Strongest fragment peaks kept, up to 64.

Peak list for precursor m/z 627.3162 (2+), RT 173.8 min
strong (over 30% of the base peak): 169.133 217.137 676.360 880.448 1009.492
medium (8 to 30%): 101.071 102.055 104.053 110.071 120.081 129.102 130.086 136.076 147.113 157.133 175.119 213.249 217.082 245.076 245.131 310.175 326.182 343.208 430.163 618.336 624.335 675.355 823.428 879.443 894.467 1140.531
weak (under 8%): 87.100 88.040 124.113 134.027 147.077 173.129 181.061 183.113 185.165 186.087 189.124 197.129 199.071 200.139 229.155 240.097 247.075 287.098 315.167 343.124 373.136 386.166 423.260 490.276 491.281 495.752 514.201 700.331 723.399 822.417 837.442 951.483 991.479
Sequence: LMDGNVSNIYK, probability 99%
Modified residues: none
Chemical formula: C54H88N14O18S
Theoretical neutral mass: 1252.6122 Da
Precursor error: +4.5 ppm
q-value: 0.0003
Observed mass: 1252.618 Da
Termini: one end was not made by the enzyme
Order not fixed by the main ion series: S7-N8
Ion assignments: y_1 = 147.113, y_2 = 310.175, y_3 = 423.260, y_5 = 624.335, y_6 = 723.399, y_7 = 837.442, y_8 = 894.467, y_9 = 1009.492, y_10 = 1140.531, b_2 = 245.131, y_1-H2O = 129.102, y_1-NH3 = 130.086, y_9-H2O = 991.479, b_5-NH3 = 514.201, a_2 = 217.137, int DGN = 287.098, int SNI = 315.167, int DGNV = 386.166, imm. D = 88.040, imm. M = 104.053, imm. Y = 136.076

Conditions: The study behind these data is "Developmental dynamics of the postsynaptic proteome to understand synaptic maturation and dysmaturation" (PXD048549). The study's record names Callithrix jacchus and Mus musculus. Recorded for this sample: health: normal; time: adult; extract: postsynaptic density fraction. Proteins were cut into peptides with trypsin. Measured on Q Exactive HF-X (HCD).